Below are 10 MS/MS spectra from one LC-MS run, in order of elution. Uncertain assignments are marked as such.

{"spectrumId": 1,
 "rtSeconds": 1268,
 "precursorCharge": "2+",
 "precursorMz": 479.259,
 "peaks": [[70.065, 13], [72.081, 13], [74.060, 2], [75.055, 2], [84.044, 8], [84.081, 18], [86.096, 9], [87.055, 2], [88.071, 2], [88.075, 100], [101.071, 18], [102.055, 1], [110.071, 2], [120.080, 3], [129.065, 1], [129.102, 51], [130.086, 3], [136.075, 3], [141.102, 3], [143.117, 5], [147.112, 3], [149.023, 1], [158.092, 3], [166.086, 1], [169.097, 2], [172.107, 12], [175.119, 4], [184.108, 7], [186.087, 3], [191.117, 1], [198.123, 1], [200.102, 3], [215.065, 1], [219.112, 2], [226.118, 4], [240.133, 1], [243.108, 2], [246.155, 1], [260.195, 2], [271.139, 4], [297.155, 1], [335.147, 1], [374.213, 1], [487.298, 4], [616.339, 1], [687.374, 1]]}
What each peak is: y1 +R (175.119); y2 +A (246.155); y3 +Q (374.213); y4 +L (487.298); y5 +E (616.339); y6 +A (687.374); b2 +[Carbamidomethyl]-VN (271.139); y1-NH3 (158.092); a1 (129.102); imm. V (72.081); imm. E-H2O (84.044); imm. L/I (86.096); imm. N (87.055); imm. Q (101.071); imm. E (102.055)
Rank 1: [Carbamidomethyl]-VNAELQAR
Confidence: 75%

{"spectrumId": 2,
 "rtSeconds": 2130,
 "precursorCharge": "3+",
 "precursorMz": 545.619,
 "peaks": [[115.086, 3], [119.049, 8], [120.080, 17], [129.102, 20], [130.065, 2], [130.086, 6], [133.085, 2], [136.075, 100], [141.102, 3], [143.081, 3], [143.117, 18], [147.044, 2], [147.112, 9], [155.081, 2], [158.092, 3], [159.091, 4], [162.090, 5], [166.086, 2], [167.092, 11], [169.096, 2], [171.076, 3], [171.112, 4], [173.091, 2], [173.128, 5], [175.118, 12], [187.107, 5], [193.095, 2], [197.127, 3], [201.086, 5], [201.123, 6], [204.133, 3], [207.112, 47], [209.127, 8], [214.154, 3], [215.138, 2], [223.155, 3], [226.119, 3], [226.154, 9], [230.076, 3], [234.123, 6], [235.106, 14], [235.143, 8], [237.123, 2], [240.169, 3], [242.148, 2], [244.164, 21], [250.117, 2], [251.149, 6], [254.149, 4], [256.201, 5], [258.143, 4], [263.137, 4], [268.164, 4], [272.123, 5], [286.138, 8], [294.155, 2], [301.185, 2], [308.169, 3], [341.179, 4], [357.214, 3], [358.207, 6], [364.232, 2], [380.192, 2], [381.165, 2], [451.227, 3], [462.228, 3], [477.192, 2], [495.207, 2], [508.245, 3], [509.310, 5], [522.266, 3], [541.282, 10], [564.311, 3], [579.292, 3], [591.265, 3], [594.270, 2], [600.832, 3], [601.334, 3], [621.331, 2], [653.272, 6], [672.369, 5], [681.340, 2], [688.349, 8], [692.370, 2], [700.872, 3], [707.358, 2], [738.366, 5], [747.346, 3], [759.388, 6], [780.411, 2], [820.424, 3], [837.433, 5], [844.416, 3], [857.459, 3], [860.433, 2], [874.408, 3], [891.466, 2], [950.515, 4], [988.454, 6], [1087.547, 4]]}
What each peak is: nothing assigned
Rank 1: unknown

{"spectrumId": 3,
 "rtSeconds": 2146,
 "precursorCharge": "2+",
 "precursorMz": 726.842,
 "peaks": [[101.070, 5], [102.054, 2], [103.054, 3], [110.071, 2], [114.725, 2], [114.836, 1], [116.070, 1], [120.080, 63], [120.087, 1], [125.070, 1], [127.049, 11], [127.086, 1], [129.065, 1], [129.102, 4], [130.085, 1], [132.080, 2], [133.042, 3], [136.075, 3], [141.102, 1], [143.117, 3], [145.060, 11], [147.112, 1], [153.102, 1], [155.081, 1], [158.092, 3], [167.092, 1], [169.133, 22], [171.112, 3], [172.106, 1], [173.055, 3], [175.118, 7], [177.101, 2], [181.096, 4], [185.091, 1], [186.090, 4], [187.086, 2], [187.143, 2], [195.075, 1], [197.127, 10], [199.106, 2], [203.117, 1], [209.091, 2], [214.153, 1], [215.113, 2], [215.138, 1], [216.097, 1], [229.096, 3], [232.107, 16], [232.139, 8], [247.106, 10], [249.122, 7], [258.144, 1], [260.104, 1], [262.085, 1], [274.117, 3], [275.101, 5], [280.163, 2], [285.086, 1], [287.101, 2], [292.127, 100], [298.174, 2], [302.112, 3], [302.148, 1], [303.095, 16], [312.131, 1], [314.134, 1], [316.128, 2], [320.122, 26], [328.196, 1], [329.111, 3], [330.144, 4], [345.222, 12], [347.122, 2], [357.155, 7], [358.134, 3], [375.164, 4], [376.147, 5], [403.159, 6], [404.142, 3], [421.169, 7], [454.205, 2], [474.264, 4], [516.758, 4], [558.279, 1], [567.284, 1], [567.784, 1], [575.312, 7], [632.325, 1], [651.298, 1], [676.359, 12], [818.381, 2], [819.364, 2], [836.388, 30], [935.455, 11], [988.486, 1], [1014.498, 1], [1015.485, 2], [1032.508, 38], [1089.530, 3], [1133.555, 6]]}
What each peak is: y1 +R (175.118); y2 +G (232.139); y3 +L (345.222); y4 +E (474.264); y5 +T (575.312); y6 +T (676.359); y7 +C[Carbamidomethyl] (836.388); y8 +V (935.455); y9 +P (1032.508); y9++ (516.758); y10 +T (1133.555); y10++ (567.284); b1 +[Carbamidomethyl]-D (173.055); b2 +F (320.122); b3 +T (421.169); y1-NH3 (158.092); y2-NH3 (215.113); y3-NH3 (328.196); y7-H2O (818.381); y7-NH3 (819.364); y9-H2O (1014.498); y9-NH3 (1015.485); b2-H2O (302.112); b3-H2O (403.159); a1 (145.060); a2 (292.127); LG-CO internal (143.117); PV-CO internal (169.133); LG internal (171.112); TP-H2O internal (181.096); PV internal (197.127); TP internal (199.106); FT internal (249.122); VC[Carbamidomethyl] internal (260.104); C[Carbamidomethyl]T internal (262.085); TPV-H2O internal (280.163); TPV internal (298.174); PVC[Carbamidomethyl] internal (357.155); imm. E (102.054); imm. F (120.080); imm. C(cam) (133.042); y10++ 13C (567.784)
Rank 1: [Carbamidomethyl]-DFTPVC[Carbamidomethyl]TTELGR
Confidence: 80%
Lower-ranked matches: D[Carbamidomethyl]FTPVC[Carbamidomethyl]TTELGR, probability 5%

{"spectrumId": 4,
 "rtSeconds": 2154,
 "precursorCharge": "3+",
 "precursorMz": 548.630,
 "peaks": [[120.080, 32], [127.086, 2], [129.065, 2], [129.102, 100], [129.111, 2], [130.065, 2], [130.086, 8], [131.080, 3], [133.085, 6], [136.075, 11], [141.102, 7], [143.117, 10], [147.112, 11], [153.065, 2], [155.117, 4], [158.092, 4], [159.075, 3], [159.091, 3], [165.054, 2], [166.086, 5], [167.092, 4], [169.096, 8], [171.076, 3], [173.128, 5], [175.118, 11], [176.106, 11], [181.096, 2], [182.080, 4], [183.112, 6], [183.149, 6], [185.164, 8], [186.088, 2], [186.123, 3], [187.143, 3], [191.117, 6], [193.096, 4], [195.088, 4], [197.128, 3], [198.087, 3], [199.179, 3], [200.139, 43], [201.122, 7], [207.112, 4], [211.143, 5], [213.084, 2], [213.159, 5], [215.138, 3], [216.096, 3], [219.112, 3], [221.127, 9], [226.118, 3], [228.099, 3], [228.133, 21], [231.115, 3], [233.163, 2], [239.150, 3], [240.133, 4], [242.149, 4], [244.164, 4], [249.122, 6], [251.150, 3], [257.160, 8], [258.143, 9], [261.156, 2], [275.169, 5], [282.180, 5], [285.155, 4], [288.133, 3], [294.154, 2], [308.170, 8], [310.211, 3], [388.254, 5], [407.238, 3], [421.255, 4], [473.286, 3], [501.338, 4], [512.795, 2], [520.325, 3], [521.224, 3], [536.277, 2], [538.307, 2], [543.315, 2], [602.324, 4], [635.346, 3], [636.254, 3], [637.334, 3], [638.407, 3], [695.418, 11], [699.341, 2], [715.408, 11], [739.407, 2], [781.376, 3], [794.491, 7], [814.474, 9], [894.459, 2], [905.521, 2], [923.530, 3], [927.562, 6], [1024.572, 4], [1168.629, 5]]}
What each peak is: y1 +K (147.112); y2 +Q (275.169); y3 +I (388.254); y4 +L (501.338); y6 +GH (695.418); y7 +V (794.491); y8 +E (923.530); y9 +T (1024.572); y9++ (512.795); y11 +GS (1168.629); y12++ +T (635.346); b2 +[Carbamidomethyl]-VA (228.133); y1-NH3 (130.086); y2-H2O (257.160); y2-NH3 (258.143); y8-H2O (905.521); a1 (129.102); a2 (200.139); TG-CO internal (131.080); TG internal (159.075); GH-CO internal (167.092); AF-CO internal (191.117); GH internal (195.088); AF internal (219.112); FT-CO internal (221.127); IQ internal (242.149); FT internal (249.122); HL internal (251.150); VGH internal (294.154); GHL internal (308.170); VGHL internal (407.238); GHLI internal (421.255); imm. F (120.080)
Rank 1: [Carbamidomethyl]-VAFTGSTEVGHLIQK
Confidence: 70%

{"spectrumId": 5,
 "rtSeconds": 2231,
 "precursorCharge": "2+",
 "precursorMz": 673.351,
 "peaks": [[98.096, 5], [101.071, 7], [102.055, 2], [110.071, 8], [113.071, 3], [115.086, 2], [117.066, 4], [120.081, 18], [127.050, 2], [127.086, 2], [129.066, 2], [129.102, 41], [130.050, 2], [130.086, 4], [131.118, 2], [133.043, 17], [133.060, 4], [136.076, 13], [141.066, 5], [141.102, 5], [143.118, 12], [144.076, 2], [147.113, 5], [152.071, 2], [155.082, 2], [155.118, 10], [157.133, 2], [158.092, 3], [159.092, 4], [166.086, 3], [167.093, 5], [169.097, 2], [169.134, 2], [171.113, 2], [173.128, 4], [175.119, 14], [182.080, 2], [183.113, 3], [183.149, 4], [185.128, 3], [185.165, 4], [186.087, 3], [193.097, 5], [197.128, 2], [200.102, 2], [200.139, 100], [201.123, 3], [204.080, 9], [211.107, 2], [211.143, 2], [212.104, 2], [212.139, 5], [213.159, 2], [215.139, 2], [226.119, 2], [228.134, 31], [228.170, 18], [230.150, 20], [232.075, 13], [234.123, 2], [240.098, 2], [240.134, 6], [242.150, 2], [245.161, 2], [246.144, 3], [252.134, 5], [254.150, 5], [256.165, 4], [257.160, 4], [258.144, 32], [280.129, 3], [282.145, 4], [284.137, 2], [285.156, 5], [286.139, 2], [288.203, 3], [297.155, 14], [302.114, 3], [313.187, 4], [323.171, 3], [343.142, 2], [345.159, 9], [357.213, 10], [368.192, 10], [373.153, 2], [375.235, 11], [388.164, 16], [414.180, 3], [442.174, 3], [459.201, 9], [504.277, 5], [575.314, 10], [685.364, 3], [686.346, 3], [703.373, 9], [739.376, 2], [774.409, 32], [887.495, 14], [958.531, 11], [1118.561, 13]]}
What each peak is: y1 +R (175.119); y2 +L (288.203); y3 +S (375.235); y4 +E (504.277); y5 +A (575.314); y6 +Q (703.373); y7 +A (774.409); y8 +I (887.495); y9 +A (958.531); y10 +C[Carbamidomethyl] (1118.561); b2 +[Carbamidomethyl]-GL (228.134); b3 +C[Carbamidomethyl] (388.164); b4 +A (459.201); y1-NH3 (158.092); y6-H2O (685.364); y6-NH3 (686.346); a2 (200.139); AIA internal (256.165); IAQ internal (313.187); LC[Carbamidomethyl]A internal (345.159); imm. Q (101.071); imm. E (102.055); imm. C(cam) (133.043)
Rank 1: [Carbamidomethyl]-GLC[Carbamidomethyl]AIAQAESLR
Confidence: 70%

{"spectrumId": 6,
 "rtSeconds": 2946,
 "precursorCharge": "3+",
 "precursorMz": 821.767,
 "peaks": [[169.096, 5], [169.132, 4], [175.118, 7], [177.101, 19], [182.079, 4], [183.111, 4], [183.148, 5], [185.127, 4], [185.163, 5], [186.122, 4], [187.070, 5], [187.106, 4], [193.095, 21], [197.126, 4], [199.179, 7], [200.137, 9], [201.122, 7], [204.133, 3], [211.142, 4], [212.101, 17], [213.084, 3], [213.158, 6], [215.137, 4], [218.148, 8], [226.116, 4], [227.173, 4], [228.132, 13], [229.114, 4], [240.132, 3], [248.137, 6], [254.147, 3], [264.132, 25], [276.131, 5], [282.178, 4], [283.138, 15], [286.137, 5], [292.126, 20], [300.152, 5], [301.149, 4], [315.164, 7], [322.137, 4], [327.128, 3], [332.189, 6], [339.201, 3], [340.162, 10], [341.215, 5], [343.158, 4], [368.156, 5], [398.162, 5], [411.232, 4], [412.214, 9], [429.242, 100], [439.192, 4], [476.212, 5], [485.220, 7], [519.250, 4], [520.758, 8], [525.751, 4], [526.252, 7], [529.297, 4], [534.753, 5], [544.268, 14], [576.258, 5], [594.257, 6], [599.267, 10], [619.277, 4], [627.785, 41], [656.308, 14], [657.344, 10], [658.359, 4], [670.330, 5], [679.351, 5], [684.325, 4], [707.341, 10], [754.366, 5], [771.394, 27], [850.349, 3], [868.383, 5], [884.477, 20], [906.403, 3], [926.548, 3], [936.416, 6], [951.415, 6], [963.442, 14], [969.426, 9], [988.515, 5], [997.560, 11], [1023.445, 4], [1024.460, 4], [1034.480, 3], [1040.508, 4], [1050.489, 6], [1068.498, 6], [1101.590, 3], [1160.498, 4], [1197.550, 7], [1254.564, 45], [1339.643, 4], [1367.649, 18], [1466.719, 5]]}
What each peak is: y2 +AK (218.148); y3 +N (332.189); y4 +P (429.242); y5 +D (544.268); y6 +I (657.344); y7 +N (771.394); y8 +I (884.477); y9 +L (997.560); b2 +[Carbamidomethyl]-YA (292.126); b4 +LN (519.250); b5 +H (656.308); b7 +PD (868.383); b8 +T (969.426); b8++ (485.220); b9 +V (1068.498); b9++ (534.753); b10 +E (1197.550); b10++ (599.267); b11 +G (1254.564); b11++ (627.785); b12 +L (1367.649); b12++ (684.325); b13 +V (1466.719); y2-H2O (200.137); y2-NH3 (201.122); y3-NH3 (315.164); y4-H2O (411.232); y4-NH3 (412.214); y5-H2O (526.252); y7-NH3 (754.366); b8-H2O (951.415); b8-H2O++ (476.212); b9-H2O (1050.489); b9-H2O++ (525.751); b11-NH3++ (619.277); a1 (193.095); a2 (264.132); a9 (1040.508); a12 (1339.643); AL internal (185.127); LV-CO internal (185.163); EG internal (187.070); LI-CO internal (199.179); PN internal (212.101); PD internal (213.084); LV internal (213.158); LI internal (227.173); LN internal (228.132); VE internal (229.114); PNA internal (283.138); VEG internal (286.137); EGL internal (300.152); DPN internal (327.128); LIN internal (341.215); NID internal (343.158); DPNA internal (398.162)
Rank 1: [Carbamidomethyl]-YALNHPDTVEGLVLINIDPNAK
Confidence: 70%

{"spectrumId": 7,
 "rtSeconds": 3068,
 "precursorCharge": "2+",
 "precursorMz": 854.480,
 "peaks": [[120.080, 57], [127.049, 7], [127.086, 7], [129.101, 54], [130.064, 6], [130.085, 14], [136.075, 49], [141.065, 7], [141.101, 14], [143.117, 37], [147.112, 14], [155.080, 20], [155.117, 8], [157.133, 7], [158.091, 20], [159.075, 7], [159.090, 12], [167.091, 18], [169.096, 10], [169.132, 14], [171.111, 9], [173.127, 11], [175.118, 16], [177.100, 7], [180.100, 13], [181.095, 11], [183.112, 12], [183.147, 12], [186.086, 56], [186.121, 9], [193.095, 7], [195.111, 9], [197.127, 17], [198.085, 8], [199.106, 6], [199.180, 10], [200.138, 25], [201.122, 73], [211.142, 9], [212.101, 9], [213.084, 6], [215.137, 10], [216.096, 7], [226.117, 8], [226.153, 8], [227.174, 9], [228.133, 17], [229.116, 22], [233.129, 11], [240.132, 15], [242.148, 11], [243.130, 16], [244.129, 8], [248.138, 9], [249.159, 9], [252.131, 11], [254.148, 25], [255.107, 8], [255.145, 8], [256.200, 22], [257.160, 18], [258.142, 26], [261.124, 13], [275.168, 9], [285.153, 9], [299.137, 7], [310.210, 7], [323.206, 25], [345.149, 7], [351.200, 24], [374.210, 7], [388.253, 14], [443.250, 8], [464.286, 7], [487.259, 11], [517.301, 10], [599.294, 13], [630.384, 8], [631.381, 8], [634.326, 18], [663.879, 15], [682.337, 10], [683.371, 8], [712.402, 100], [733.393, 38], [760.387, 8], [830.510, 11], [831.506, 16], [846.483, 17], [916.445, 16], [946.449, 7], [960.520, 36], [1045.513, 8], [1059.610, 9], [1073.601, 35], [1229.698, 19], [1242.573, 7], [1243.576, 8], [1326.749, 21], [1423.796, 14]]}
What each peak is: y1 +R (175.118); y5 (487.259); y6 +F (634.326); y7 +V (733.393); y8 +I (846.483); y9 +N (960.520); y10 +I (1073.601); y12 +GV (1229.698); y13 +P (1326.749); y13++ (663.879); y14 +P (1423.796); y14++ (712.402); b2 +[Carbamidomethyl]-AG (186.086); b3 +V (285.153); y2-NH3 (255.145); a2 (158.091); a3 (257.160); GTG-H2O internal (198.085); GTG internal (216.096); PPG internal (252.131); GVP internal (254.148); GVPP internal (351.200); PPGVI internal (464.286); imm. F (120.080)
Rank 1: [Carbamidomethyl]-AGVPPGVINIVFGTGPR
Confidence: 75%

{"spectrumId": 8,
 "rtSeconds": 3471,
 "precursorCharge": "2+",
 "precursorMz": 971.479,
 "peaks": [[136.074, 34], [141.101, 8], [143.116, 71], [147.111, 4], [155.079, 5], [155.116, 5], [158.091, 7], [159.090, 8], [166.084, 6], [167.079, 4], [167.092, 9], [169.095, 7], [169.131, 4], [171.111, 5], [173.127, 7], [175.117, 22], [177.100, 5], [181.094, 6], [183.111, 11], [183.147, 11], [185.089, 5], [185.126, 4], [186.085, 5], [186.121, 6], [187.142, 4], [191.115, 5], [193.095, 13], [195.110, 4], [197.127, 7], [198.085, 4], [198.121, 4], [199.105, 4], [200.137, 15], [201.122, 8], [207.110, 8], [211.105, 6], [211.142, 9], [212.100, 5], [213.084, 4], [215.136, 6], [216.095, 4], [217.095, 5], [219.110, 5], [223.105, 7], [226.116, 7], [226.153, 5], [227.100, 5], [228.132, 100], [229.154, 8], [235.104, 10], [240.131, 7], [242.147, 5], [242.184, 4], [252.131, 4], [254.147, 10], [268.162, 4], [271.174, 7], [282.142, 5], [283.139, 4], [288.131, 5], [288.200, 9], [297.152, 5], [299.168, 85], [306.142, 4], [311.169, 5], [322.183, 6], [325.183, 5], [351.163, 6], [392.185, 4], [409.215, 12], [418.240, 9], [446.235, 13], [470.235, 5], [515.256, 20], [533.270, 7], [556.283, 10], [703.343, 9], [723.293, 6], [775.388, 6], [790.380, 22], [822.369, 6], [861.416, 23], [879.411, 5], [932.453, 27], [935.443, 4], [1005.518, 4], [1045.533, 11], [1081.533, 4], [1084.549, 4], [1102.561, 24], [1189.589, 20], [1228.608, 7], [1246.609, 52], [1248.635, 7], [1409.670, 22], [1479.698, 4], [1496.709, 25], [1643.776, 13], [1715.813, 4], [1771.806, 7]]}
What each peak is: y1 +R (175.117); y2 +F (322.183); y3 +S (409.215); y4 +F (556.283); y5 +F (703.343); y6 +S (790.380); y7 +A (861.416); y8 +A (932.453); y9 +L (1045.533); y10 +G (1102.561); y11 +S (1189.589); y12 +G (1246.609); y13 +Y (1409.670); y14 +S (1496.709); y15 +F (1643.776); b1 +[Carbamidomethyl]-I (171.111); b2 +G (228.132); b3 +A (299.168); b4 +F (446.235); b5 +S (533.270); y1-NH3 (158.091); y3-NH3 (392.185); y10-H2O (1084.549); y12-H2O (1228.608); b5-H2O (515.256); b8-H2O (822.369); a1 (143.116); a2 (200.137); a3 (271.174); a4 (418.240); LA internal (185.126); AF-CO internal (191.115); FS-CO internal (207.110); FS-H2O internal (217.095); AF internal (219.110); FS internal (235.104); GLA internal (242.147); AFS-H2O internal (288.131); AFS internal (306.142); imm. Y (136.074)
Rank 1: [Carbamidomethyl]-IGAFSYGSGLAASFFSFR
Confidence: 90%
PTMs: carbamidomethylation on the N-terminus; Chemical formula: C92H128N22O25; Matched intensity: 68%; Order taken from the database: none

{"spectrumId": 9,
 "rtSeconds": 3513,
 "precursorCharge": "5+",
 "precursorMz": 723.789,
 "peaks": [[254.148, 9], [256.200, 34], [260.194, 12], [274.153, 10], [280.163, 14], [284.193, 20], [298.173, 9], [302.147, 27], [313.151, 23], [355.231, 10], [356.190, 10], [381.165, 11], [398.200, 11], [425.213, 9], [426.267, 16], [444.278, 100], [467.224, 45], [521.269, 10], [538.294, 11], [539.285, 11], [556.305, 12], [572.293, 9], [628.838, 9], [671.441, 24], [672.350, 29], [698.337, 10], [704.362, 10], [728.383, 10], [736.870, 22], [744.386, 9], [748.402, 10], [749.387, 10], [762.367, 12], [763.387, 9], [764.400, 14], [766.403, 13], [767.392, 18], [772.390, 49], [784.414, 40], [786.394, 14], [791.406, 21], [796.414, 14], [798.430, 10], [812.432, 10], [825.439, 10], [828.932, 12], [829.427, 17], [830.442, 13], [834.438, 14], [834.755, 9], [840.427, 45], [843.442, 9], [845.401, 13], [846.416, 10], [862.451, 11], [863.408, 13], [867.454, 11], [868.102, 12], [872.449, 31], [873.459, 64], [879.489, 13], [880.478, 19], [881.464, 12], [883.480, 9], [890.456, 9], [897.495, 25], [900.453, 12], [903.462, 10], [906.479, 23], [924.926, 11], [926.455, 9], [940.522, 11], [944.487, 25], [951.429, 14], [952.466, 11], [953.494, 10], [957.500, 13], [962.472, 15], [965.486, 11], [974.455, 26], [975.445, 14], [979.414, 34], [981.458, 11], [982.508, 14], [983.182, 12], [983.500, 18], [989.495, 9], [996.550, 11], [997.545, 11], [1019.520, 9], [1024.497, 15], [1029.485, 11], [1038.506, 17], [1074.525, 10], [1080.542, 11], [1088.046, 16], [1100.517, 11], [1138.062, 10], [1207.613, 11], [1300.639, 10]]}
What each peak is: y2 +IK (260.194); y4 +PS (444.278); y6 +KV (671.441); y11++ (628.838); y12++ +S (672.350); y13++ +E (736.870); y14++ +A (772.390); y15++ +I (828.932); y16++ +S (872.449); y22+++ (791.406); y23+++ +F (840.427); y24+++ +V (873.459); y25+++ +V (906.479); y27+++ +DL (982.508); b4 (356.190); b6 +SL (556.305); b8 +LD (784.414); b9 +L (897.495); y4-H2O (426.267); y14-H2O++ (763.387); b5-H2O (425.213); b6-H2O (538.294); b6-NH3 (539.285); b8-H2O (766.403); b8-NH3 (767.392); b9-H2O (879.489); b9-NH3 (880.478); PSI-H2O internal (280.163); PSI internal (298.173); PGDK internal (398.200); y15++ 13C (829.427)
Rank 1: LGANSLLDLVVFGRAC[Carbamidomethyl]ALSIAESC[Carbamidomethyl]RPGDKVPSIK selected as M+1
Confidence: 99%
PTMs: carbamidomethylation on C16 and carbamidomethylation on C24; Chemical formula: C157H265N45O48S2; Matched intensity: 43%; Order taken from the database: L1-N4, S5-L6, G13-L18, C24-D28, K29-V30, P31-S32, I33-K34

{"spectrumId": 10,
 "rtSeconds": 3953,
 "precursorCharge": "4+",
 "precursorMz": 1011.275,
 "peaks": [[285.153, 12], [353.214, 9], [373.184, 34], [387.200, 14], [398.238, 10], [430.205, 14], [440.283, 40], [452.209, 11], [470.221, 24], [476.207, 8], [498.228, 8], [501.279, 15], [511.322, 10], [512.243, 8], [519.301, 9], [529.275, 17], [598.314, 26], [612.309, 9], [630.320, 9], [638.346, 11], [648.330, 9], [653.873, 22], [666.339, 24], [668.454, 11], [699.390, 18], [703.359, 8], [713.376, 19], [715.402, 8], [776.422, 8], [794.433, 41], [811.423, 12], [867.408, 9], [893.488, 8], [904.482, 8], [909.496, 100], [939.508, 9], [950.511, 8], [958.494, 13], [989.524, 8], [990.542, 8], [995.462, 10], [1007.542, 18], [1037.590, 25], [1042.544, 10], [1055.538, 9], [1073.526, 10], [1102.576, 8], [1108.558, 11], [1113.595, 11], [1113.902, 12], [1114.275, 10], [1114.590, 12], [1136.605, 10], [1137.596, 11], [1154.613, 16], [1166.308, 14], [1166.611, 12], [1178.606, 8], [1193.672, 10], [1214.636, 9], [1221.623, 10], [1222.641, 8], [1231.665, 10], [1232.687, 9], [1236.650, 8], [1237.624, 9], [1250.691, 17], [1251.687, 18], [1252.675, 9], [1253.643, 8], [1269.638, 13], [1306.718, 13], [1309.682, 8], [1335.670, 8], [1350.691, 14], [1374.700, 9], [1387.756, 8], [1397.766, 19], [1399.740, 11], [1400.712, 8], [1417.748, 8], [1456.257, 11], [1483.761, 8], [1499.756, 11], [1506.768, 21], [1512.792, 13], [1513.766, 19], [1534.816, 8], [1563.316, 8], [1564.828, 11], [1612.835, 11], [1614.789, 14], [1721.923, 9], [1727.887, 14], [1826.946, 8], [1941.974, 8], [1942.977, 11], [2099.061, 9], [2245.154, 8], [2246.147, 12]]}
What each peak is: y4 (440.283); y7 +GSE (713.376); y9 +PV (909.496); y10 +K (1037.590); y10++ (519.301); y12 +GV (1193.672); y13 +G (1250.691); y14 +F (1397.766); y14++ (699.390); y15 +D (1512.792); y19+++ (703.359); y22++ +LQ[Deamidated]R (1253.643); y24++ +EL (1374.700); y25++ +Y (1456.257); y26++ +T (1506.768); y27++ +L (1563.316); y27+++ (1042.544); y29+++ +TL (1113.902); y6-H2O (638.346); y8-H2O (794.433); y13-H2O (1232.687); y20-H2O (2246.147); b11-H2O (1113.595); b11-NH3 (1114.590); PQF internal (373.184); PQFG internal (430.205); PVGSE internal (470.221); PQFGV internal (529.275); PQFGVT internal (630.320); y13 13C (1251.687)
Rank 1: SSPQFGVTLLTYELLQ[Deamidated]RWFYVDFGGVKPVGSEPVPK
Confidence: 75%

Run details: The sample: genotype: wild type. Cleaved with trypsin. Fragmentation was carried out by HCD.